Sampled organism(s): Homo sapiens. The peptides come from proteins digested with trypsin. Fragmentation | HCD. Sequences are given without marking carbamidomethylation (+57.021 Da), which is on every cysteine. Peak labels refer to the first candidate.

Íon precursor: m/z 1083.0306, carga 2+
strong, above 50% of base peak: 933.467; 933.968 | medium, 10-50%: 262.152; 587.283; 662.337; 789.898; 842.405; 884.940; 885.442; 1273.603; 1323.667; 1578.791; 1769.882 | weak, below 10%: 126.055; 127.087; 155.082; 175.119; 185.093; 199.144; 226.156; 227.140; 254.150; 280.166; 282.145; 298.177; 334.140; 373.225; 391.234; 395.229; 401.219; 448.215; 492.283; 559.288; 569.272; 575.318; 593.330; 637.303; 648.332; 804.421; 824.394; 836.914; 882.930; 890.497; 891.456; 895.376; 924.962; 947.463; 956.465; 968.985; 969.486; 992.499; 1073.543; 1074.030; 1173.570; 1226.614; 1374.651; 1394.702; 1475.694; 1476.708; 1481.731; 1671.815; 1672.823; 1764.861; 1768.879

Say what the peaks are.
| m/z | ion |
|---|---|
| 175.119 | y1 +R |
| 262.152 | y2 +S |
| 448.215 | y4 +GE |
| 648.332 | y6 +SL |
| 804.421 | y8 +GV |
| 891.456 | y9 +S |
| 992.499 | y10 +T |
| 1226.614 | y12 +PH |
| 1323.667 | y13 +P |
| 662.337 | y13(2+) |
| 1394.702 | y14 +A |
| 1481.731 | y15 +S |
| 1578.791 | y16 +P |
| 789.898 | y16(2+) |
| 1764.861 | y18 +GE |
| 882.930 | y18(2+) |
| 956.465 | y19(2+) +F |
| 155.082 | b2 +GP |
| 254.150 | b3 +V |
| 401.219 | b4 +F |
| 587.283 | b6 +GE |
| 842.405 | b9 +PSA |
| 1173.570 | b12 +PPH |
| 947.463 | y19-18(2+) |
| 569.272 | b6-18 |
| 824.394 | b9-18 |
| 127.087 | a2 |
| 226.156 | a3 |
| 373.225 | a4 |
| 559.288 | a6 |
| 1074.030 | parent-18(2+) |
| 185.093 | PS internal |
| 334.140 | FGE internal |

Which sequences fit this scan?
{"GPVFGEPSAPPHTSGVSLGESR": "very strong"}

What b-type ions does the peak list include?
b2, b3, b4, b6, b9 and b12.